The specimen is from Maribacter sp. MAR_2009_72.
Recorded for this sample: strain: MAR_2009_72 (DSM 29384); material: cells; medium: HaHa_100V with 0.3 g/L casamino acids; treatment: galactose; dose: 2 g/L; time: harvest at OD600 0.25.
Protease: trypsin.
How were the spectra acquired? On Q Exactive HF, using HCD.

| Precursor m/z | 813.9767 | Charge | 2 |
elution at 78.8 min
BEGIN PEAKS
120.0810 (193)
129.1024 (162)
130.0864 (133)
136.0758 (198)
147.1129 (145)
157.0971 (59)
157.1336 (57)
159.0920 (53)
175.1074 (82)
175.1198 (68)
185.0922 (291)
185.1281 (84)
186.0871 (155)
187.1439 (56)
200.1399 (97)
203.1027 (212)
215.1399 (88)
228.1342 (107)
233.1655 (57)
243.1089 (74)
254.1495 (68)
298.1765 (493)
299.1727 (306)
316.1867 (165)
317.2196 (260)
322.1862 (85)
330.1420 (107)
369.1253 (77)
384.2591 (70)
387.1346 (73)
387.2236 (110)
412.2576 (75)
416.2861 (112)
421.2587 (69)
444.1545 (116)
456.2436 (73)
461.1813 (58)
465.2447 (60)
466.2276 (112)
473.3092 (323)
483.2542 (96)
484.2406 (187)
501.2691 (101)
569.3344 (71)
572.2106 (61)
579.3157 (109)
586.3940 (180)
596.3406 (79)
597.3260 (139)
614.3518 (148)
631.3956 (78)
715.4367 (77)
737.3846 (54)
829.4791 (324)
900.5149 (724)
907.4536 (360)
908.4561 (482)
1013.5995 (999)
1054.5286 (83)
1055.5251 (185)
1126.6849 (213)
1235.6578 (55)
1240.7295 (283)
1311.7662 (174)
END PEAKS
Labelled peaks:
- y1-H2O, 129.1024
- y1-NH3, 130.0864
- y1, 147.1129
- GV internal, 157.0971
- LA-CO internal, 157.1336
- a2, 175.1074
- b2-H2O, 185.0922
- LA internal, 185.1281
- AN internal, 186.0871
- TL-CO internal, 187.1439
- NI-CO internal, 200.1399
- b2, 203.1027
- TL internal, 215.1399
- NI internal, 228.1342
- b3-H2O, 298.1765
- LAN internal, 299.1727
- b3, 316.1867
- y3, 317.2196
- b4, 387.2236
- LANI internal, 412.2576
- y4, 416.2861
- y5, 473.3092
- b5-H2O, 483.2542
- b5-NH3, 484.2406
- b5, 501.2691
- y6, 586.3940
- b6-H2O, 596.3406
- b6-NH3, 597.3260
- b6, 614.3518
- y7, 715.4367
- y8, 829.4791
- y9, 900.5149
- y10, 1013.5995
- y11, 1126.6849
- y12, 1240.7295
- y13, 1311.7662
Candidates:
1) TTLANILANELGVGIK (confidence 99%)
Share of listed intensity explained: 70%; Backbone bonds with an ion: 13 of 15; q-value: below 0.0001; Residues the ladder does not order: G14-I15